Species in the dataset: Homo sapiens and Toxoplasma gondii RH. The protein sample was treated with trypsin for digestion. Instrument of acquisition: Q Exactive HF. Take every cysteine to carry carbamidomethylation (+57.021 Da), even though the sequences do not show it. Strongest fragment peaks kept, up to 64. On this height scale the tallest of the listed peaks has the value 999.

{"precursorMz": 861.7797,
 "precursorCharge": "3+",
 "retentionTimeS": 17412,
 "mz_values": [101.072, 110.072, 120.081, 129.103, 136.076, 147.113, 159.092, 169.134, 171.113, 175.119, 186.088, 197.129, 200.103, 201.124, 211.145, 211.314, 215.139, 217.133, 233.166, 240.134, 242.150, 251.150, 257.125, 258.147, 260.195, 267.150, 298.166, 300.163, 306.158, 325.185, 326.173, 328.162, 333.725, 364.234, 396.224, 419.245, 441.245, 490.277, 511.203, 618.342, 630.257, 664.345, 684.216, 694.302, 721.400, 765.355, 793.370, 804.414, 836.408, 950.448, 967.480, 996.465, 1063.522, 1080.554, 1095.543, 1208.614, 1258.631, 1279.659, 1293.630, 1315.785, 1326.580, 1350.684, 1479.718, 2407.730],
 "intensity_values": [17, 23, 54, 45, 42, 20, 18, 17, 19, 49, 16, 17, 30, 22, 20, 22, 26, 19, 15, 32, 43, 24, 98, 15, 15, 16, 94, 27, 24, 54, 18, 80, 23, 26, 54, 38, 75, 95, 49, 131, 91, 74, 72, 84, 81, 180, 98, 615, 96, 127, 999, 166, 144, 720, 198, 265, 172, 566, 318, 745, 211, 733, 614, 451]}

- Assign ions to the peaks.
  175.119: y1
306.158: y2
419.245: y3
490.277: y4
618.342: y5
804.414: y6
967.480: y7
1080.554: y8
1208.614: y9
1279.659: y10
1350.684: y11
1479.718: y12
257.125: b3
328.162: b4
441.245: b5
950.448: y7-NH3
1063.522: y8-NH3
101.072: a2
171.113: int VA
186.088: int GQ
200.103: int QA
242.150: int QL
110.072: H immonium
136.076: Y immonium
159.092: W immonium

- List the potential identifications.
  AGQALVALGDHAEAAQLYWQALMR (99%)

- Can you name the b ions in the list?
  b3, b4 and b5.

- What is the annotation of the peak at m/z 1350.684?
  At m/z 1350.684 the ion is y11, which denotes the last 11 residues (AAQLYWQALMR), charge 1+.